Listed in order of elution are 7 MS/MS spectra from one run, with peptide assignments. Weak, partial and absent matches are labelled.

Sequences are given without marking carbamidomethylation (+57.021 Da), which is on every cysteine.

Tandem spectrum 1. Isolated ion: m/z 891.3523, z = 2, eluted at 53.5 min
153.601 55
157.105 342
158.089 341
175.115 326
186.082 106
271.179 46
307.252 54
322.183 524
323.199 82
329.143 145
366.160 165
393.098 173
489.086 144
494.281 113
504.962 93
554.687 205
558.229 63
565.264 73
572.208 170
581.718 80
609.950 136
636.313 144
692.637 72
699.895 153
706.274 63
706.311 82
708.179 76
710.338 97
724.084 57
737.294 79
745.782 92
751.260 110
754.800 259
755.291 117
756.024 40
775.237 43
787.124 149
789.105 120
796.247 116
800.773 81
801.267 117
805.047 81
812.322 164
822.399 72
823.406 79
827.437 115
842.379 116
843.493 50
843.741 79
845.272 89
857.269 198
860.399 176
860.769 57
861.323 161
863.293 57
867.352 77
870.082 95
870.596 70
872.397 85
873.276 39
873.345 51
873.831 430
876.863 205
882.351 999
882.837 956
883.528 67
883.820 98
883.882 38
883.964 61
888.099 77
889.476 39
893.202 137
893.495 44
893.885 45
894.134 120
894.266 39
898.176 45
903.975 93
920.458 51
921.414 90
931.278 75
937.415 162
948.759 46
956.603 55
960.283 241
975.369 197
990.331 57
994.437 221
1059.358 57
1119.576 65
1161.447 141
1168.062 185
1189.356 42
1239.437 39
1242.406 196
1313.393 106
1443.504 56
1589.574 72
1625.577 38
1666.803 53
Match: ASDAFEGEDVSANEFR plus a calcium ion in place of two protons (+37.947 Da), site not determined, 90%
What each peak is:
882.351 → prec-H2O(2+)
882.837 → prec-NH3(2+)
322.183 → y2
754.800 → y13(2+)
960.283 → b9
975.369 → y8
812.322 → y14(2+)
636.313 → y5
1161.447 → y10
745.782 → y13-H2O(2+)
706.311 → y6-NH3
565.264 → y4
822.399 → y7
1589.574 → b15-H2O
1059.358 → b10
1443.504 → b14-NH3

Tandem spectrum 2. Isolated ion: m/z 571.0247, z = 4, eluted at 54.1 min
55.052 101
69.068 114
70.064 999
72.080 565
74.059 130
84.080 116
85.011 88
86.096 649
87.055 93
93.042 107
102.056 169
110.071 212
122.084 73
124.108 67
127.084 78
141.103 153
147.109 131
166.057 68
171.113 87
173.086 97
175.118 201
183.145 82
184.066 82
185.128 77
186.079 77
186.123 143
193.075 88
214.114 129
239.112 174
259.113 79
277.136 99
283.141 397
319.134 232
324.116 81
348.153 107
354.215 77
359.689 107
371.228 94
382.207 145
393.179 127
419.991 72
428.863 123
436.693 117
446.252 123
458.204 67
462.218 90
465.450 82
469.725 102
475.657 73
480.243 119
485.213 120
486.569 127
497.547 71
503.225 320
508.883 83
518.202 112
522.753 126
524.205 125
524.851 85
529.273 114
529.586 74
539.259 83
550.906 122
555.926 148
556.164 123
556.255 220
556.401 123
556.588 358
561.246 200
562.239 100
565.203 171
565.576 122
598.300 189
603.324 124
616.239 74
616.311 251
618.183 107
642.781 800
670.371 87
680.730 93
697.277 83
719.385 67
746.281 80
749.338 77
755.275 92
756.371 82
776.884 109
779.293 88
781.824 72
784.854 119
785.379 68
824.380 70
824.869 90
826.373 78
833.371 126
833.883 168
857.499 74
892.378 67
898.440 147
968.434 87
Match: HTYTIPANVPGTHLYHCHY, 99%
What each peak is:
70.064 → immonium P
642.781 → y10(2+)
86.096 → immonium L/I
72.080 → immonium V
283.141 → int(PAN)
556.588 → y14(3+)+2i
503.225 → b4
616.311 → b5
319.134 → y2
556.255 → y14(3+)+i
110.071 → immonium H
598.300 → b5-H2O
239.112 → b2
555.926 → y14(3+)
898.440 → b8
382.207 → int(PANV)
74.059 → immonium T
833.371 → y14(2+)
428.863 → y10(3+)
485.213 → b4-H2O
784.854 → y13(2+)
87.055 → immonium N
824.869 → y14-NH3(2+)
779.293 → y5
749.338 → y12(2+)
616.239 → y4
824.380 → y14-H2O(2+)
892.378 → y6

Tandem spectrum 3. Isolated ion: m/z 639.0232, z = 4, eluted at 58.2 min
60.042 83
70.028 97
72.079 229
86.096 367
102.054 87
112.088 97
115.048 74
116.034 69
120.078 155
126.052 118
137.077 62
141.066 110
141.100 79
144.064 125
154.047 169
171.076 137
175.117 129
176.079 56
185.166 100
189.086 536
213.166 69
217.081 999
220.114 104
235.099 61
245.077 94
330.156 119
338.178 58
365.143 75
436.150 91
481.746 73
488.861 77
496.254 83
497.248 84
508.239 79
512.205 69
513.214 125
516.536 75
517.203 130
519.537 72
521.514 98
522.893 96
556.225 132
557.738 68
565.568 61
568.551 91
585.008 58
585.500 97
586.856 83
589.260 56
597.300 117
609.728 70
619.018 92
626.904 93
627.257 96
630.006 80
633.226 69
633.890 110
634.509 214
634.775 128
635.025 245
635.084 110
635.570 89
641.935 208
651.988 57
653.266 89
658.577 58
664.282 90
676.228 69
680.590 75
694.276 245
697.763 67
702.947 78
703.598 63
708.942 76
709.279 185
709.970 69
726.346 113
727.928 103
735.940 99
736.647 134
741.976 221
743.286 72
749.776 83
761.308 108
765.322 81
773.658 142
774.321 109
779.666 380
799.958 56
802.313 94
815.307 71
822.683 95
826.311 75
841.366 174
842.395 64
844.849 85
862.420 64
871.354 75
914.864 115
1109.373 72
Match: SELVSDSGHTFEHTFDETGTYR + a potassium ion in place of a proton (+37.956 Da) (site open), 90%
What each peak is:
217.081 → b2
189.086 → a2
779.666 → y20(3+)
86.096 → immonium L/I
635.025 → prec-NH3(4+)+i
72.079 → immonium V
741.976 → y19(3+)
634.509 → prec-H2O(4+)
709.279 → y18(3+)+i
841.366 → y7
120.078 → immonium F
517.203 → b10-H2O(2+)
175.117 → y1
634.775 → prec-NH3(4+)
597.300 → y5
726.346 → y6
774.321 → b14-H2O(2+)
112.088 → immonium R-NH3
822.683 → y21(3+)
102.054 → immonium E
496.254 → y4
488.861 → b13(3+)
708.942 → y18(3+)
338.178 → y2

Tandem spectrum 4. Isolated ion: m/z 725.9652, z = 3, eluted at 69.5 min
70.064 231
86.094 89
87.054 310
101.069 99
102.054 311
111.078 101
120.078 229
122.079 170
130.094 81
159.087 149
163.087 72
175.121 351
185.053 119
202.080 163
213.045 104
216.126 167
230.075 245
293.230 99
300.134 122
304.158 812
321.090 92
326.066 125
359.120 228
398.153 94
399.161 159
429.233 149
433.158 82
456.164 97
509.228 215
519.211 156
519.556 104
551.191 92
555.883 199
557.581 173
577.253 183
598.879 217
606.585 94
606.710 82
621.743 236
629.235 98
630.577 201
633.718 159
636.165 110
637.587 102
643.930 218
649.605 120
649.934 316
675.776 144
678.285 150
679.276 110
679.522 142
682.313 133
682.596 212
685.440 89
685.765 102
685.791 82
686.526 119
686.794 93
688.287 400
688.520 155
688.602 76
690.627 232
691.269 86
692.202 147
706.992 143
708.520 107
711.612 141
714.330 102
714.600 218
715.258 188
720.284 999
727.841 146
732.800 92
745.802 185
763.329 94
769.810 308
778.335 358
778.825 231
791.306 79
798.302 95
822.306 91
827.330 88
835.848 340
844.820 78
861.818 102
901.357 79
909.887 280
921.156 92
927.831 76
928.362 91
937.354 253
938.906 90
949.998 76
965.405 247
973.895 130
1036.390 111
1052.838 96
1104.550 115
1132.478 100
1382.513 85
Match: NDEFDSLLEQAGNQSGEER with a calcium ion in place of two protons (+37.947 Da) (unlocalised), 90%
What each peak is:
720.284 → prec-NH3(3+)
304.158 → y2
688.287 → y6-NH3
778.335 → y14(2+)
175.121 → y1
835.848 → y15(2+)
102.054 → immonium E
87.054 → a1
769.810 → y14-NH3(2+)
965.405 → y17-NH3(2+)
230.075 → b2
621.743 → y11(2+)
359.120 → b3
577.253 → y5
202.080 → a2
678.285 → y12(2+)
429.233 → int(DSLL)
973.895 → y17(2+)
649.605 → y17(3+)
101.069 → immonium Q
86.094 → immonium L/I
827.330 → y15-NH3(2+)

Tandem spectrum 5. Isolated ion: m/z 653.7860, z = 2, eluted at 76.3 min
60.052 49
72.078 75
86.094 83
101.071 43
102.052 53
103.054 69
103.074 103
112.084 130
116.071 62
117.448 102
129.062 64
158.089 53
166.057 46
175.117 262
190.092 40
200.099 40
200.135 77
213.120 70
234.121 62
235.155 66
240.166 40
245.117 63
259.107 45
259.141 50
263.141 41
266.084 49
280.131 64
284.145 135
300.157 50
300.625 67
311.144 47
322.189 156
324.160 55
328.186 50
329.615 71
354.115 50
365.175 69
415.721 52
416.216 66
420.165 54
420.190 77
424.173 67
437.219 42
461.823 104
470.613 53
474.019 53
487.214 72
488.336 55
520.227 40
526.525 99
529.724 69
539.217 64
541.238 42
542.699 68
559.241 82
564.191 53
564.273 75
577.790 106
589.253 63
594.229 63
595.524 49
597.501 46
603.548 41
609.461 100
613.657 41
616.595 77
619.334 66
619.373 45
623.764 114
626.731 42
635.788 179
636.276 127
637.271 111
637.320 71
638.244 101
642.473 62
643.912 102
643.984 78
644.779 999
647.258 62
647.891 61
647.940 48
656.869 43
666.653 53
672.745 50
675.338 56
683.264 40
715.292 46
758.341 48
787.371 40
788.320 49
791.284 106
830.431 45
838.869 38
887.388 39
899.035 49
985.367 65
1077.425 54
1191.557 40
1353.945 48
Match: EFLEAEIDFR plus a calcium ion in place of two protons (+37.947 Da), site not determined, 45% or other, 55%
What each peak is:
644.779 → prec-H2O(2+)
175.117 → y1
322.189 → y2
86.094 → immonium L/I
420.190 → y3-NH3
985.367 → b8
589.253 → y9(2+)
158.089 → y1-NH3
788.320 → y6
259.107 → b2-H2O
437.219 → y3

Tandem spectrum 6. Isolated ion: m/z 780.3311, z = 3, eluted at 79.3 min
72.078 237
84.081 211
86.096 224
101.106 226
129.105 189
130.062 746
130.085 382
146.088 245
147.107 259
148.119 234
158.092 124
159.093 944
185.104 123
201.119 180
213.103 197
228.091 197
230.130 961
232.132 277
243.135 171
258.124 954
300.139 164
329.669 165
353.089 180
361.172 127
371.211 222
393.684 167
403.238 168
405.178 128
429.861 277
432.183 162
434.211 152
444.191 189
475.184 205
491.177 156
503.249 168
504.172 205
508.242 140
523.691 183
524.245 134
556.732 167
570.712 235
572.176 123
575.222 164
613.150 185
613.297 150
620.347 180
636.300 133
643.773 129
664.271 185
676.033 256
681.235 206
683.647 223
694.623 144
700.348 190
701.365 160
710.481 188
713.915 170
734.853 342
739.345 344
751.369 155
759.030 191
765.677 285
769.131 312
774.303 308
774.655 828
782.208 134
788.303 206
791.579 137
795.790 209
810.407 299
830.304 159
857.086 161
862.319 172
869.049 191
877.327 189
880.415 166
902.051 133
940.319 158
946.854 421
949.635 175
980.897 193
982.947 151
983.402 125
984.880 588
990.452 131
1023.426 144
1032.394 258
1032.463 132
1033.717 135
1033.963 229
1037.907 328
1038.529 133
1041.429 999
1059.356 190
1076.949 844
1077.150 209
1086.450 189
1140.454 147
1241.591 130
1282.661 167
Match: none found

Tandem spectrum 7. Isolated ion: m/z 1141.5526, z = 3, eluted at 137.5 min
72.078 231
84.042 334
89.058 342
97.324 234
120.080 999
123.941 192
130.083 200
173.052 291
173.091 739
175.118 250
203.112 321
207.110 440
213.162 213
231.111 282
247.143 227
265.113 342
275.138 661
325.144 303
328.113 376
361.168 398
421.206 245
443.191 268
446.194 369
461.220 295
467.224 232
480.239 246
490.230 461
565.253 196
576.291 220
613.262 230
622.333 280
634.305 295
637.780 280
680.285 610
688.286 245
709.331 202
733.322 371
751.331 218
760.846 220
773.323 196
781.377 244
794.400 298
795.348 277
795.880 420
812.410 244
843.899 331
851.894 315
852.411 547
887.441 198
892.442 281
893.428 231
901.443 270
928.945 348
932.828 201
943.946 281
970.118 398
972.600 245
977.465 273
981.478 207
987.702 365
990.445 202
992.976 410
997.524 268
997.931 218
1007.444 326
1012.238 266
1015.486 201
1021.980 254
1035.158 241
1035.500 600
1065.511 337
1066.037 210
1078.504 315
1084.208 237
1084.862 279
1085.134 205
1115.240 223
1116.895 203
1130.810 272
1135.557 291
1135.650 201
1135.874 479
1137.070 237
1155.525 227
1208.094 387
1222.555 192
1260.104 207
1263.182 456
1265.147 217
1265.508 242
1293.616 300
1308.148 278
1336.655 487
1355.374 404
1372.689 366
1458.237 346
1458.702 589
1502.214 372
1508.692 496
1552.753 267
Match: unassigned

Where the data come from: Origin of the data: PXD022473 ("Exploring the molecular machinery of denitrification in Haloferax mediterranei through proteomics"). The sample was prepared from Haloferax mediterranei ATCC 33500. Membrane pellet solubilised with Triton X-100, enriched by DEAE-Sepharose then Q-Sepharose; TCA precipitation, reduction, alkylation, trypsin in-solution digestion, C18 desalting; Agilent 1290 LC with AdvanceBio peptide mapping column, 6550 QTOF, positive ESI, Auto MS/MS top 20. Experimental condition: strain: R-4 (ATCC 33500); material: membrane fraction (detergent micelles); genotype: wild type; treatment: anaerobic with 50 mM nitrate (denitrifying); time: 6 days anaerobic incubation; medium: 20% salt water with 0.5% yeast extract; extract: Triton X-100 solubilised membrane proteins; method: reversed-phase peptide LC, positive ESI QTOF, Auto MS/MS. The digest was prepared with trypsin. Acquired with CID fragmentation.